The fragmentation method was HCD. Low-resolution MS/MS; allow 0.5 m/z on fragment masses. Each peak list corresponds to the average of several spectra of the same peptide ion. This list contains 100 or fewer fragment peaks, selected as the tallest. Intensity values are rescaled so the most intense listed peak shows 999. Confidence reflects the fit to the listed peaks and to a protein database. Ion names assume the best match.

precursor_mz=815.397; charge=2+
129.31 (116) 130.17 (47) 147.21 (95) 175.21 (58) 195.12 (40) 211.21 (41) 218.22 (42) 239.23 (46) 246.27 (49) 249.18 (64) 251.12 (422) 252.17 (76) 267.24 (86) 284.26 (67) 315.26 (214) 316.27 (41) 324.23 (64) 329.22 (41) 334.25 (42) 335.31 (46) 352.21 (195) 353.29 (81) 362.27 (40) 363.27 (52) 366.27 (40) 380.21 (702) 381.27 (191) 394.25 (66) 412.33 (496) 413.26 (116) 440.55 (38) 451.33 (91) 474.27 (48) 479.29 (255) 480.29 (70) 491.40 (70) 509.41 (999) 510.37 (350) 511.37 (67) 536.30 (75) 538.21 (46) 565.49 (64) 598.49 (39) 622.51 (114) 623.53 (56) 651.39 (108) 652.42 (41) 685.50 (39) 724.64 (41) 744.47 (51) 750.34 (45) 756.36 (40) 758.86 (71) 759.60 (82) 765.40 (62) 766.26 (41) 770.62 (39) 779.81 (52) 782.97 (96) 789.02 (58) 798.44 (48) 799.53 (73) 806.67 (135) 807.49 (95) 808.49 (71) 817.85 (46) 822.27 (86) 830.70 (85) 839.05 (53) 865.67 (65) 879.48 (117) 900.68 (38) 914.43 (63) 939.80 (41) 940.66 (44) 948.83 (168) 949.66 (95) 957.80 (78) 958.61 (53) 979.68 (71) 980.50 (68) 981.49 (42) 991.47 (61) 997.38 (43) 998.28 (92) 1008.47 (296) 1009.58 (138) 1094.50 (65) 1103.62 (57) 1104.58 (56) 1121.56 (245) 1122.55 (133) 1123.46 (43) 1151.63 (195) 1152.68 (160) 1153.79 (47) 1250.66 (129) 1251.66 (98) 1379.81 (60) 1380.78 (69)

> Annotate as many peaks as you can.
mz,ion
147.21,y(1) +K
218.22,y(2) +A
315.26,y(3) +P
412.33,y(4) +P
509.41,y(5) +P
622.51,y(6) +L
865.67,y(9) +GGE
979.68,y(10) +N
1151.63,y(12) +GD
1250.66,y(13) +V
1379.81,y(14) +E
251.12,b(2) +[Acetyl]-AH
380.21,b(3) +E
479.29,b(4) +V
536.30,b(5) +G
651.39,b(6) +D
765.40,b(7) +N
822.27,b(8) +G
879.48,b(9) +G
1008.47,b(10) +E
1121.56,b(11) +L
394.25,y(4)-H2O
491.40,y(5)-H2O
362.27,b(3)-H2O
991.47,b(10)-NH3
1103.62,b(11)-H2O
352.21,a(3)
451.33,a(4)
806.67,parent-H2O++
381.27,b(3) 13C
413.26,y(4) 13C
480.29,b(4) 13C
510.37,y(5) 13C
623.53,y(6) 13C
652.42,b(6) 13C
1009.58,b(10) 13C
1122.55,b(11) 13C
1152.68,y(12) 13C
1251.66,y(13) 13C

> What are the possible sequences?
[Acetyl]-AHEVGDNGGELPPPAK
Estimated probability: 0.99
Lower-ranked matches: none in contention

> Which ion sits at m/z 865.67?
Peak m/z 865.67 -> y(9): the last 9 residues (GGELPPPAK), charge 1+.

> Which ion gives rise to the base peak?
Identity of m/z 509.41: y(5) - the last 5 residues (PPPAK), charge 1+.